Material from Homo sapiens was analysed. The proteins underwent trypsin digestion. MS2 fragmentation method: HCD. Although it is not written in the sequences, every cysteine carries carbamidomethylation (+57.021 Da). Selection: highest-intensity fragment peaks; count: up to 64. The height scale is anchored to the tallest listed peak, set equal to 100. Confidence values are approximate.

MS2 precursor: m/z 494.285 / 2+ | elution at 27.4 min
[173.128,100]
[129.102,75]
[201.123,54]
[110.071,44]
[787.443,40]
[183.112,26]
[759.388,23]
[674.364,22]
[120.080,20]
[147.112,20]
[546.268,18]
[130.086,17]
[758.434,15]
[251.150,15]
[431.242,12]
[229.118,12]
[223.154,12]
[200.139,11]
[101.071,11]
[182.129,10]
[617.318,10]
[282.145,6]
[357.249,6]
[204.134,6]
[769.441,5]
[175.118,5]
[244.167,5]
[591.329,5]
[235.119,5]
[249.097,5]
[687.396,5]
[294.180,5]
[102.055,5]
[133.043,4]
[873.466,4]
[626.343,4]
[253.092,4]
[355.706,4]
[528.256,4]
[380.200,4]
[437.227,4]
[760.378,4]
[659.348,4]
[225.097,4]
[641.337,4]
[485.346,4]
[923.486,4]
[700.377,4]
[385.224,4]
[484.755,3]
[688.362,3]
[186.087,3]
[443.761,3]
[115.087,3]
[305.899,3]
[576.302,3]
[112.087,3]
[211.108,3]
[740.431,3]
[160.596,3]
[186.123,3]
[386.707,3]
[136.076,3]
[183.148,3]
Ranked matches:
1. TVIKDHFK - 99%
Molecular formula: C46H74N12O12
Bonds covered: 7 of 7
Protein match: Dynein axonemal heavy chain 12 (DNAH12, Q6ZR08)
Organism: Homo sapiens
Residues whose order the peaks leave open: none
Assigned peaks:
imm(H): 110.07
imm(F): 120.08
y(1)-H2O: 129.10
y(1)-NH3: 130.09
y(1): 147.11
a(2): 173.13
b(2)-H2O: 183.11
b(2): 201.12
int(DH-CO): 225.10
int(DH): 253.09
y(2): 294.18
y(6)-H2O 2+: 385.22
y(3): 431.24
y(7) 2+: 443.76
y(4)-H2O: 528.26
y(4): 546.27
y(5): 674.36
y(6)-H2O: 769.44
y(6): 787.44